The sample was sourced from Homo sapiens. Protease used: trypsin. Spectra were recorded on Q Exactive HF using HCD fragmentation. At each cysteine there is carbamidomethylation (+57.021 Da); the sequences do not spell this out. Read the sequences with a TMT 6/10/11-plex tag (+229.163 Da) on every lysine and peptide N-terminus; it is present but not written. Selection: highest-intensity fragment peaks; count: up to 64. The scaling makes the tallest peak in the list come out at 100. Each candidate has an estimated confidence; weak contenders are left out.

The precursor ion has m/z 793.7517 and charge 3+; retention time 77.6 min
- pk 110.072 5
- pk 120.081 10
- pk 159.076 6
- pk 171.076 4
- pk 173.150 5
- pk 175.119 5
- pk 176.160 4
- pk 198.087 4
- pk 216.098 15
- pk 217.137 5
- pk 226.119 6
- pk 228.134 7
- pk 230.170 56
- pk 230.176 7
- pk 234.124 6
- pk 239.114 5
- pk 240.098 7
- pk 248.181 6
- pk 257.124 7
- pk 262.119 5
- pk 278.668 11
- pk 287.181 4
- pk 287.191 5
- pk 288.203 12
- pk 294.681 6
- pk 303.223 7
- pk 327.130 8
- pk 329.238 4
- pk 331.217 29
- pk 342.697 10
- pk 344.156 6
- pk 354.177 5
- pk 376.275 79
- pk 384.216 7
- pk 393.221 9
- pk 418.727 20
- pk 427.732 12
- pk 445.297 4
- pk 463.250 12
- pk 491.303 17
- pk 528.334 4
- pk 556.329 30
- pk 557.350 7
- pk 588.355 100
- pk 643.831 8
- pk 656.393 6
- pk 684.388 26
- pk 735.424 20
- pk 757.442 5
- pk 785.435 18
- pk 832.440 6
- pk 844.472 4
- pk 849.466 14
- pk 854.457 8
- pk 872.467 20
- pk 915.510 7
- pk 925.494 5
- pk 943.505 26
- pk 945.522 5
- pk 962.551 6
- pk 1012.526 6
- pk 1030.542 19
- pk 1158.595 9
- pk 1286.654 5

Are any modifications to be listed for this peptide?
No, none to report.

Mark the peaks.
imm F 120.081
internal SA 159.076
internal SQ-18 198.087
internal SQ 216.098
internal PQ 226.119
internal LN 228.134
whole tag 230.170
internal NF-28 234.124
internal QQ 257.124
internal NF 262.119
y3^2 294.681
a1 303.223
b1 331.217
internal SQQ 344.156
internal PQQ 354.177
y1 376.275
y2 491.303
a3 528.334
b3 556.329
y3 588.355
a4 656.393
b4 684.388
y4 735.424
a5 757.442
b5 785.435
y5-17 832.440
a6 844.472
y5 849.466
b6-18 854.457
b6 872.467
a7 915.510
b7-18 925.494
b7 943.505
y6-17 945.522
y6 962.551
b8-18 1012.526
b8 1030.542
b9 1158.595
b10 1286.654

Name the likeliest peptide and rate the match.
1) TPQQTSASQQMLNFPDK (99%)

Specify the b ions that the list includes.
b1, b3, b4, b5, b6, b7, b8, b9 and b10.